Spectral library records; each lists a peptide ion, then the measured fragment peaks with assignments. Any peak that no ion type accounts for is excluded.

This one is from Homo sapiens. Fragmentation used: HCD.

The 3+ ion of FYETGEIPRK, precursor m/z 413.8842
- 147.113/0.091 = y1
- 159.076/0.059 = internal-TG
- 187.071/0.194 = internal-GE
- 200.636/0.038 = y3++
- 203.103/0.055 = internal-ET-CO
- 213.087/0.074 = internal-ET-H2O
- 231.096/0.054 = internal-ET
- 254.161/0.080 = internal-PR
- 257.178/0.051 = y4++
- 265.118/0.339 = internal-YE-CO
- 270.108/0.045 = internal-ETG-H2O
- 283.143/0.562 = a2
- 288.118/0.090 = internal-ETG
- 293.113/0.236 = internal-YE
- 311.139/0.088 = b2
- 350.211/0.134 = y6++
- 383.240/0.087 = y3-NH3
- 391.730/0.064 = y7-H2O++
- 400.266/1.000 = y3
- 400.734/0.274 = y7++
- 456.250/0.310 = y8-H2O++
- 465.258/0.229 = y8++
- 513.351/0.359 = y4
- 537.786/0.049 = y9-H2O++
- 546.786/0.131 = y9++
- 642.393/0.111 = y5
- 699.414/0.565 = y6
- 800.461/0.608 = y7
- 929.502/0.107 = y8
Confidence in the match: 99%

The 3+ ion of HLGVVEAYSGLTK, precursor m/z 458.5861
- 147.113/0.124 = y1
- 207.112/0.118 = internal-AY-CO
- 223.108/0.044 = internal-YS-CO
- 223.155/0.154 = a2
- 230.150/0.091 = y2-H2O
- 235.106/0.036 = internal-AY
- 248.160/0.325 = y2
- 251.102/0.037 = internal-YS
- 251.149/0.391 = b2
- 258.144/0.073 = internal-SGL
- 272.160/0.038 = internal-GLT
- 290.113/0.044 = internal-YSG-H2O
- 290.160/0.124 = b3-H2O
- 308.124/0.039 = internal-YSG
- 308.171/0.218 = b3
- 334.684/0.045 = y6++
- 359.192/0.071 = internal-SGLT
- 361.243/0.072 = y3
- 379.244/0.254 = a4
- 407.239/1.000 = b4
- 418.265/0.265 = y4
- 478.314/0.137 = a5
- 487.286/0.061 = y5-H2O
- 505.297/0.831 = y5
- 506.306/0.871 = b5
- 607.355/0.073 = a6
- 635.350/0.588 = b6
- 650.352/0.064 = y6-H2O
- 668.360/0.641 = y6
- 678.395/0.064 = a7
- 688.374/0.035 = b7-H2O
- 706.387/0.306 = b7
- 721.388/0.042 = y7-H2O
- 739.397/0.521 = y7
- 850.428/0.154 = y8-H2O
- 868.438/0.218 = y8
Confidence in the match: 99%

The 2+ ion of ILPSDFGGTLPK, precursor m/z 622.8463
- 120.081/0.105 = Imm-F
- 129.102/0.203 = y1-H2O
- 147.113/0.090 = y1
- 199.180/1.000 = a2
- 226.154/0.263 = y2-H2O
- 227.175/0.230 = b2
- 244.165/0.750 = y2
- 282.108/0.155 = internal-PSD-H2O
- 300.118/0.371 = internal-PSD
- 357.248/0.086 = y3
- 500.758/0.095 = y10-H2O++
- 509.763/0.685 = y10++
- 515.319/0.077 = y5
- 572.339/0.353 = y6
- 719.406/0.495 = y7
- 834.433/0.494 = y8
- 903.451/0.077 = y9-H2O
- 921.465/0.760 = y9
- 1018.518/0.500 = y10
Confidence in the match: 99%

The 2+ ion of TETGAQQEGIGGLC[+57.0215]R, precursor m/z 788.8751
- 175.119/0.212 = y1
- 203.102/0.257 = a2
- 231.097/0.378 = b2
- 335.149/0.103 = y2
- 358.169/0.092 = internal-TGAQ
- 371.157/0.067 = b4-H2O
- 442.191/0.095 = b5-H2O
- 460.204/0.201 = b5
- 488.233/0.554 = y4-NH3
- 505.256/0.300 = y4
- 562.275/1.000 = y5
- 673.824/0.100 = y13++
- 675.361/0.084 = y6
- 732.380/0.837 = y7
- 779.861/0.256 = precursor-H2O++
- 861.424/0.743 = y8
- 989.481/0.854 = y9
- 1100.507/0.187 = y10-NH3
- 1117.539/0.594 = y10
- 1188.574/0.149 = y11
- 1245.605/0.507 = y12
- 1346.647/0.294 = y13
Confidence in the match: 99%

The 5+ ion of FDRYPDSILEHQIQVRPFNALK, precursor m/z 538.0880
- 147.113/0.597 = y1
- 173.128/0.376 = internal-SI-CO
- 201.123/0.204 = internal-SI
- 213.087/0.243 = internal-PD
- 260.197/0.185 = y2
- 340.162/0.200 = b5++
- 397.676/0.312 = b6++
- 419.203/0.689 = b3
- 484.283/0.547 = y12+++
- 484.614/0.578 = y12+++ isotope
- 527.293/0.248 = y13+++
- 532.249/0.192 = internal-DRYP
- 554.271/0.353 = b9++
- 564.989/1.000 = y14+++
- 582.265/0.918 = b4
- 593.359/0.395 = y10++
- 602.683/0.234 = y15+++
- 631.695/0.442 = y16+++
- 632.025/0.591 = y16+++ isotope
- 648.878/0.217 = y11-NH3++
- 657.387/0.654 = y11++
- 670.038/0.318 = y17+++
- 725.917/0.934 = y12++
- 781.927/0.268 = y13-NH3++
- 786.068/0.194 = b19+++
- 790.439/0.477 = y13++
- 790.939/0.554 = y13++ isotope
- 794.344/0.544 = b6
- 846.979/0.537 = y14++
- 863.363/0.244 = b7-H2O
- 881.377/0.571 = b7
- 1072.632/0.206 = y9
Confidence in the match: 99%